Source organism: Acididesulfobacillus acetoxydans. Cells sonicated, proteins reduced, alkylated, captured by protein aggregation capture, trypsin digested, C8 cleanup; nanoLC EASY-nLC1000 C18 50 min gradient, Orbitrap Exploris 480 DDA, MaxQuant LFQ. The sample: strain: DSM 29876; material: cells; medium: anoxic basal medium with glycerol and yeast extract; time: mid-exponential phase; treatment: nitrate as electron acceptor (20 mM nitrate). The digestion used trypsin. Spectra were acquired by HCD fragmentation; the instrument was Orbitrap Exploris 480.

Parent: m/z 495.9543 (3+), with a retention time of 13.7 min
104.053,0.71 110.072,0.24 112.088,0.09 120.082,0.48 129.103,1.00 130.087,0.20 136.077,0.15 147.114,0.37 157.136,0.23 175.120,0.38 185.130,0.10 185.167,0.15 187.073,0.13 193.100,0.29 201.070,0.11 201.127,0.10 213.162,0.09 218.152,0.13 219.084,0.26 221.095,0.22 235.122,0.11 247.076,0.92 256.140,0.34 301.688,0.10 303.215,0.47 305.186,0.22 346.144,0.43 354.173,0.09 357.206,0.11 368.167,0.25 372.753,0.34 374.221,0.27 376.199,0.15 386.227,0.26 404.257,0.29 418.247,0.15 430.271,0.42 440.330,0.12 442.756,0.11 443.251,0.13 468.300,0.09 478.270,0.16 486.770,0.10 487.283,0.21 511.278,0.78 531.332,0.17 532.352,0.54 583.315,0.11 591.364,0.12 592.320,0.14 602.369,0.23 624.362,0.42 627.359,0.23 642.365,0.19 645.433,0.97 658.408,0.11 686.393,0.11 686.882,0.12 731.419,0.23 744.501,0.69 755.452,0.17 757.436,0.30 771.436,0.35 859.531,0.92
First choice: IDRELKEAIDKR, high, 90%
Monoisotopic mass: 1484.8311 Da | Intensity explained: 17% | Bonds covered: 8 of 11 | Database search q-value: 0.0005 | Source protein: Erythrocyte band 7 integral membrane protein (DEACI_0899, A0A8S0WHH0) | Protein positions: 175-186
Annotated peaks: y1 (175.120); y2 (303.215); y3 (418.247); y4 (531.332); y5 (602.369); y5^2+ (301.688); y6 (731.419); y11^2+ (686.882); b5 (627.359); b6 (755.452); b7^2+ (442.756); b8^2+ (478.270); b10^2+ (592.320); y6-H2O^2+ (357.206); b10-H2O^2+ (583.315); a2 (201.127); immonium R-NH3 (112.088)
Likely interfering peptide: MDVLKVSAK, 2+, precursor 495.79. Ions: y1 (147.114); y2 (218.152); b2 (247.076); y3 (305.186); y4 (404.257); y5 (532.352); y6 (645.433); y8 (859.531)